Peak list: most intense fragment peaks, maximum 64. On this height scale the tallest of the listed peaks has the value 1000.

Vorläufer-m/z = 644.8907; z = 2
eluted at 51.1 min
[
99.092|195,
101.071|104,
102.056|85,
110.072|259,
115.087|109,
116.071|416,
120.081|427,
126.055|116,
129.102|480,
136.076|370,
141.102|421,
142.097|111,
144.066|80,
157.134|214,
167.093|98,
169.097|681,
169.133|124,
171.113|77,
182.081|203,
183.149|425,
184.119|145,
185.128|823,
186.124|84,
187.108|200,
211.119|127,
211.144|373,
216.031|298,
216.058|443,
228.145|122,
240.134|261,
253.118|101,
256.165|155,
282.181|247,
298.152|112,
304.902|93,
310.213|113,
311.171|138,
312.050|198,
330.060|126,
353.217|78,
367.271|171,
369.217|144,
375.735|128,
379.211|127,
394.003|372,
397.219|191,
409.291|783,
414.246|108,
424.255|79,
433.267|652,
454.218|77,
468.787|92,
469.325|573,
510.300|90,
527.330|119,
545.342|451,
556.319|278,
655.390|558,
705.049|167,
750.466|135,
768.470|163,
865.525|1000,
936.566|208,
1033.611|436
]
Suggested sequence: LAAPAPIVAARAAP
Assignment confidence: 0.99
Mods: none | Calculated monoisotopic mass: 1287.7663 Da | Backbone bonds with an ion: 10 of 13 | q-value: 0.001 | Taxon: Hermetia illucens | Observed mass: 1287.767 Da | Stretches of unproven order: L1-A2, R11-A12
Interpreted peaks:
- 865.525: y(9)+
- 185.128: b(2)+
- 169.097: y(2)-H2O+
- 433.267: y(9)++
- 655.390: y(7)+
- 1033.611: y(11)+
- 116.071: y(1)+
- 556.319: y(6)+
- 240.134: y(3)-H2O+
- 282.181: internal API
- 157.134: a(2)+
- 936.566: y(10)+
- 187.108: y(2)+
- 397.219: y(4)-NH3+
- 768.470: y(8)+
- 256.165: b(3)+
- 311.171: internal AAPA
- 310.213: internal PIV
- 414.246: y(4)+
- 468.787: y(10)++
- 424.255: b(5)+
- 353.217: b(4)+

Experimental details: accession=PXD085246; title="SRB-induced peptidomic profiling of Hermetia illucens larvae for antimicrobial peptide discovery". Source organism: Hermetia illucens. Recorded for this sample: material: whole larvae; time: fifth-instar larvae, 24 h after challenge; treatment: untreated control; extract: 8 M urea lysate, ultrafiltration filtrate (peptides). Which protease was used? None; the peptides were measured undigested. Tandem mass spectra were obtained on Q Exactive HF-X by means of HCD fragmentation.